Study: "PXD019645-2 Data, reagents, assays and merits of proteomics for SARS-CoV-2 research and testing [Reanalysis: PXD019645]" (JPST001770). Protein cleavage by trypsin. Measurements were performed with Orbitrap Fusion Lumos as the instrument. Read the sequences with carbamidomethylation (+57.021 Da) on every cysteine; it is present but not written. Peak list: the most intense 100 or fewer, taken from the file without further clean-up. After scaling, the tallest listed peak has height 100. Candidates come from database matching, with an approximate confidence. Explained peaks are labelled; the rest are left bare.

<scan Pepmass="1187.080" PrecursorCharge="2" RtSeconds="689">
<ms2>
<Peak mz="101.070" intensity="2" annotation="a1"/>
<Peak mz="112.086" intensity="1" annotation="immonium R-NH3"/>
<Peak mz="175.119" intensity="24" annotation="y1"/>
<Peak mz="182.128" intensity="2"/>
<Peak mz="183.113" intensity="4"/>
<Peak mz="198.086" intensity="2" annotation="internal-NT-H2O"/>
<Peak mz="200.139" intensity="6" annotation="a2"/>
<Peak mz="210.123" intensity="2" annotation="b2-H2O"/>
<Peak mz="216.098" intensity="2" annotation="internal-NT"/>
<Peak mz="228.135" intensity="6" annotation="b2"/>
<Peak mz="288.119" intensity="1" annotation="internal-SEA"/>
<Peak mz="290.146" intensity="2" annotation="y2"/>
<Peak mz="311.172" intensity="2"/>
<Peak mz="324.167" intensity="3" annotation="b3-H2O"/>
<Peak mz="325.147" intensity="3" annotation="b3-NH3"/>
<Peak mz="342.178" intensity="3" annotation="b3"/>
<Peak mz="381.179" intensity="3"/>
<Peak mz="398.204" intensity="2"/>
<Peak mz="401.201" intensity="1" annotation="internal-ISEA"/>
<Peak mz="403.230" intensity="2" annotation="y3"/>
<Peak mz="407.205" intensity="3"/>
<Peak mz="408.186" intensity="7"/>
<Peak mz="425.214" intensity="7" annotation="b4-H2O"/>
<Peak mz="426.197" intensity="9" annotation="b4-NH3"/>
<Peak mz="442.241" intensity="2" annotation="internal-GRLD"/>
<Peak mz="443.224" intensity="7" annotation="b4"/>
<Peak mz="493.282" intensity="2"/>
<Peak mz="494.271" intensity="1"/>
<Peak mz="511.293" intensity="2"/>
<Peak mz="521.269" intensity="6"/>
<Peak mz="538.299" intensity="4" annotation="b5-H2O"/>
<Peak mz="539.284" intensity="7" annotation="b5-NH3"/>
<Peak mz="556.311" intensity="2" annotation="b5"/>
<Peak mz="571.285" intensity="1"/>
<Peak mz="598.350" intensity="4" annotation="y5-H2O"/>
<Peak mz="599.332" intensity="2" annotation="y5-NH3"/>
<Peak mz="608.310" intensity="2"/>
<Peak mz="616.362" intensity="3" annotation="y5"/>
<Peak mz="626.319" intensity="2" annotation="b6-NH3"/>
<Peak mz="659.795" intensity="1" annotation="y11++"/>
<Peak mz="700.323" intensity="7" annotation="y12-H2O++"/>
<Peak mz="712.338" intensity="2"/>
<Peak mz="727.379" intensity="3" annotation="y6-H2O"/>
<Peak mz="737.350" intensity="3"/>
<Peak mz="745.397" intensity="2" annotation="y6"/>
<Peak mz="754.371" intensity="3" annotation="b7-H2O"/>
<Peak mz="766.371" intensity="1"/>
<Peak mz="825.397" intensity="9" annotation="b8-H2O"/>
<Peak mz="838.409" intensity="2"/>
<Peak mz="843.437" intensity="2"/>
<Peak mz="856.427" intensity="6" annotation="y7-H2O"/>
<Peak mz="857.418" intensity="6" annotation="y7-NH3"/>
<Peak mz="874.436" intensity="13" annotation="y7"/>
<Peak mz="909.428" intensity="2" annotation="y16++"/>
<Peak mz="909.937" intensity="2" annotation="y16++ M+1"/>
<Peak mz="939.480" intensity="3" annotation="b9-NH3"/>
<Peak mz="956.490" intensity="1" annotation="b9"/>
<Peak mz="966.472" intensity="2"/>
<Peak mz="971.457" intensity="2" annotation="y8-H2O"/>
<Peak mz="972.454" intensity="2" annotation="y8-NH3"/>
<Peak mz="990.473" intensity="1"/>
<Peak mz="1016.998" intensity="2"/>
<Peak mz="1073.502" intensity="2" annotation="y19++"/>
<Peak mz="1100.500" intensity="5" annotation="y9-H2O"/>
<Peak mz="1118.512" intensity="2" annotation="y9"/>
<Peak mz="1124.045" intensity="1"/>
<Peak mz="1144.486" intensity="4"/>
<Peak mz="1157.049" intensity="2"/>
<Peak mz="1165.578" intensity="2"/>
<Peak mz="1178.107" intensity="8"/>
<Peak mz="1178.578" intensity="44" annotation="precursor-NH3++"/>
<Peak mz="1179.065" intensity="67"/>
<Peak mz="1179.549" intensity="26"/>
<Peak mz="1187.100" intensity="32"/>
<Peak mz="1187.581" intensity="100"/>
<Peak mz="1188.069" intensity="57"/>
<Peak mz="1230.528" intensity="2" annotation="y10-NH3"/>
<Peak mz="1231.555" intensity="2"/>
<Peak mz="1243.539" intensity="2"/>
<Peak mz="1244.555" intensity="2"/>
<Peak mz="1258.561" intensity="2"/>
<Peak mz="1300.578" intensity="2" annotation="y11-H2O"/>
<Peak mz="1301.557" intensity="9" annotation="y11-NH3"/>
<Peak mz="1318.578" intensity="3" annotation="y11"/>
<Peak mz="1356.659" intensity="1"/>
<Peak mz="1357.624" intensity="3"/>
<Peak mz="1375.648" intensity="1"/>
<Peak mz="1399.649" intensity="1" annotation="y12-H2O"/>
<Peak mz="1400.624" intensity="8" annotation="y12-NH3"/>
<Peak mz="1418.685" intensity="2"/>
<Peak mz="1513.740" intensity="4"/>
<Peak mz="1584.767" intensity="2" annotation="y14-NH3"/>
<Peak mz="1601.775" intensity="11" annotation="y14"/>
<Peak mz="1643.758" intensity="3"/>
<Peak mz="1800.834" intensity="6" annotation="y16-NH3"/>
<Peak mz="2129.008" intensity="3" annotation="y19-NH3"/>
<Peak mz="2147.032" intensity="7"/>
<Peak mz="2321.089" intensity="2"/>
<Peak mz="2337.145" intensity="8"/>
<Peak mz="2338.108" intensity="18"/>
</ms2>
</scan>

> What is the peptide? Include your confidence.
QVNTISEAIVAEEDEEGRLDR - very strong, 99%

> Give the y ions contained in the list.
y1, y2, y3, y5, y6, y7, y9, y11, y14, y16 and y19.

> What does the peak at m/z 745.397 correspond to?
Ion: y6. m/z: 745.397. Corresponds to the last 6 residues (EGRLDR), charge 1+.

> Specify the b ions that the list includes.
b2, b3, b4, b5 and b9.

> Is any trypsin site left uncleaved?
1, C-terminal to R18.